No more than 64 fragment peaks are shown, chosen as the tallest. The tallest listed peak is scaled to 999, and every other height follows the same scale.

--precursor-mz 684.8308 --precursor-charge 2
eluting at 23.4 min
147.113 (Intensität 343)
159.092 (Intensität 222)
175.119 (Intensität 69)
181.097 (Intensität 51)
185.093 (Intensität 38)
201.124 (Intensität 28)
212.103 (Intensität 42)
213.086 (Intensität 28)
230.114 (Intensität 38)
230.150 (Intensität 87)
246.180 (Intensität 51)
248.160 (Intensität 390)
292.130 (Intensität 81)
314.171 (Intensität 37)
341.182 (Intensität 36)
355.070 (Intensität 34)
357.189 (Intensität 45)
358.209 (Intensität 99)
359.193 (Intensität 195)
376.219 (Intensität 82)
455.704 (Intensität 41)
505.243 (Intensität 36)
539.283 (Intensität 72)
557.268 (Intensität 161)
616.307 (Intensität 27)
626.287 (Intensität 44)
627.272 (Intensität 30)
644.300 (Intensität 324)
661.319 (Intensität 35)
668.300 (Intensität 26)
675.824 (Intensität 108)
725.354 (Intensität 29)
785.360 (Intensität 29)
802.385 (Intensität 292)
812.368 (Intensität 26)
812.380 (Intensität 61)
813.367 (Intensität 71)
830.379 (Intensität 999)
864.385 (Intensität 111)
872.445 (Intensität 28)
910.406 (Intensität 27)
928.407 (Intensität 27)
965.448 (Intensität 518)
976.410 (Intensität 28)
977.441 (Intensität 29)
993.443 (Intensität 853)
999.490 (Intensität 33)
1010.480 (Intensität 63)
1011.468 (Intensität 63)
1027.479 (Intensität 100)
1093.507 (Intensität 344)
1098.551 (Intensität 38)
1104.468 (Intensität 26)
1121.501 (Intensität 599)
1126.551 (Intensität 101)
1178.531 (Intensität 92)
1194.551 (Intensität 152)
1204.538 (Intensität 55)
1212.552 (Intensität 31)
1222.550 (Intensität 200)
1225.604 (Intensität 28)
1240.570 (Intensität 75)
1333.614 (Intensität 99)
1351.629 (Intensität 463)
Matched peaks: 830.379 b_7; 993.443 b_8; 1121.501 b_9; 965.448 a_8; 248.160 y_2; 1093.507 a_9; 147.113 y_1; 644.300 b_6; 802.385 a_7; 159.092 immonium W; 1222.550 b_10; 359.193 y_3-NH3; 557.268 b_5; 1194.551 y_10-H2O; 675.824 p-H2O++; 358.209 y_3-H2O; 230.150 y_2-H2O; 376.219 y_3; 292.130 internal YQ; 539.283 y_4; 1204.538 b_10-H2O; 357.189 b_3; 626.287 b_6-H2O; 212.103 internal QT-H2O; 230.114 internal QT; 1212.552 y_10; 627.272 b_6-NH3; 976.410 b_8-NH3; 616.307 a_6; 1104.468 b_9-NH3; 812.368 b_7-H2O
Best candidate: RAEAESWYQTK
Chance of being right: 0.99
Runners-up: none
Calculated mass: 1367.6470 Da | Precursor error: +0.1 ppm | Cleavages seen: 8 of 10 | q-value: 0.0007 | Precursor neutral mass: 1367.647 Da | Termini: one end was not made by the enzyme | Stretches of unproven order: A2-E3, A4-E5

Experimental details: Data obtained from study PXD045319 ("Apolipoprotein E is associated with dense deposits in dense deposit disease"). Sample from Homo sapiens. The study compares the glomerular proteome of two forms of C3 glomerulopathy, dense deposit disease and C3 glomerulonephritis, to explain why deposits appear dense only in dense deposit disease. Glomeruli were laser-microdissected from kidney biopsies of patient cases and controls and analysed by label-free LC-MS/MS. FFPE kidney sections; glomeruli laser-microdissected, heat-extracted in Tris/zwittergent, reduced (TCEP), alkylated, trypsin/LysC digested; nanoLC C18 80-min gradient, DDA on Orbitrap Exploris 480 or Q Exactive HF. The protein sample was treated with trypsin for digestion.